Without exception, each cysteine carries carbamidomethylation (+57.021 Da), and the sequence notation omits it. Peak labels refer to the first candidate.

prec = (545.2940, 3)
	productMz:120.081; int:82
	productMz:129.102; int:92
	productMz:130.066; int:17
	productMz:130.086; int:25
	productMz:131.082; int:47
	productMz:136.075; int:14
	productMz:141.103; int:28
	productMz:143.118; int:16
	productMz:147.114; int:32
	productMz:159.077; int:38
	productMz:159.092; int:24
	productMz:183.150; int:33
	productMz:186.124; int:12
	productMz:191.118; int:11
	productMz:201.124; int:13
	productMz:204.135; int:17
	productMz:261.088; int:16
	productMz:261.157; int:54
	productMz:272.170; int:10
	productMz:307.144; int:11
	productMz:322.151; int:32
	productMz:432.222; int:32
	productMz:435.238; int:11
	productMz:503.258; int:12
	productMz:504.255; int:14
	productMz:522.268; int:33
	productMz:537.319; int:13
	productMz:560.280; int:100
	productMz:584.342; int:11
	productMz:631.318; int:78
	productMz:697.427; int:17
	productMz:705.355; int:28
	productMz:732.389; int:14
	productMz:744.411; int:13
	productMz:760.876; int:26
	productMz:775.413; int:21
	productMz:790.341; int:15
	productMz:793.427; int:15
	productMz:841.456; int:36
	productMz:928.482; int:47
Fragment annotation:
y1 +K 147.114
y2 +G 204.135
y3 +G 261.157
y3^2 131.082
y5 +GN 432.222
y6 +A 503.258
y7 +G 560.280
y8 +A 631.318
y10 +PL 841.456
y11 +S 928.482
b2 +SA 159.077
b8 793.427
y1-H2O 129.102
y1-NH3 130.086
y2-H2O 186.124
b8-H2O 775.413
internal-LS 201.124
internal-PSH 322.151
internal-LPSH 435.238
internal-PSHLS 522.268
Best candidate: SALPSHLSPLAGAGNGGK [secure]
PTMs: none; Observed mass: 1632.860 Da; Residues the ladder does not order: S1-A2, L3-L7, P9-L10, G14-N15

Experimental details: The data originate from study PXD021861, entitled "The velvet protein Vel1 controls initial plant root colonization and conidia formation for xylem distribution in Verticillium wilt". Sample from Verticillium dahliae JR2. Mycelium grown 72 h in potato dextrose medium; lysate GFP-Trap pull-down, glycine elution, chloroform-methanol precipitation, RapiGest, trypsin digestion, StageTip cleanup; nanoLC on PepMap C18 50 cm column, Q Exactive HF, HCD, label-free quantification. Recorded for this sample: strain: JR2; material: mycelium; medium: potato dextrose medium; time: 72 h growth; extract: GFP-Trap affinity pull-down. Protease used: trypsin. The instrument used was Q Exactive HF. Peaks come from MaxQuant's processed lists, in which most multiply charged fragments are given as 1+.